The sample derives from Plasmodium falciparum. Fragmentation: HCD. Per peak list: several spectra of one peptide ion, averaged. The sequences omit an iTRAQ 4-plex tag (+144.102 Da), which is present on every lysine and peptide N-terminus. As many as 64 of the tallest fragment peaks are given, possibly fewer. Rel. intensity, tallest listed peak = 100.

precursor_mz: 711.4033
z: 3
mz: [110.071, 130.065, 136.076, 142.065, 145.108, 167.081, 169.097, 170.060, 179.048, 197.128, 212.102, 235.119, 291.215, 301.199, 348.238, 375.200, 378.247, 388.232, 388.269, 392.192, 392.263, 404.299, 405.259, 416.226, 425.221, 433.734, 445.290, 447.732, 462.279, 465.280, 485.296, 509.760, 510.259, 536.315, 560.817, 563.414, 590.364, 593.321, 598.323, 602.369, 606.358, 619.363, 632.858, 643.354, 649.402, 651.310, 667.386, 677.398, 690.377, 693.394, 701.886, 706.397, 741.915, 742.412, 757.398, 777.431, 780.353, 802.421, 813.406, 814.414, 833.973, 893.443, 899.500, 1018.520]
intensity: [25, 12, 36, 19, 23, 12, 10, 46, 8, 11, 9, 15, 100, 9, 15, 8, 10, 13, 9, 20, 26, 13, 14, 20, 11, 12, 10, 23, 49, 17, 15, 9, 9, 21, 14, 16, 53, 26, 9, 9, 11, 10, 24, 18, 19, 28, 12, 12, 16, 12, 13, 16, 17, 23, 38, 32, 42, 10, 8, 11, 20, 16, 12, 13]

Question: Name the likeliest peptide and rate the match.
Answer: GVDINNHLLLSYLASSK - very high

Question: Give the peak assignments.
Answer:
291.215  y1
378.247  y2
465.280  y3
536.315  y4
649.402  y5
899.500  y7
301.199  b2
416.226  b3
643.354  b5
757.398  b6
447.732  b7²⁺
560.817  b9²⁺
742.412  b12²⁺
388.232  a3
110.071  imm(H)
136.076  imm(Y)
145.108  tag ion

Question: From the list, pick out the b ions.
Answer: b2, b3, b5, b6, b7, b9 and b12.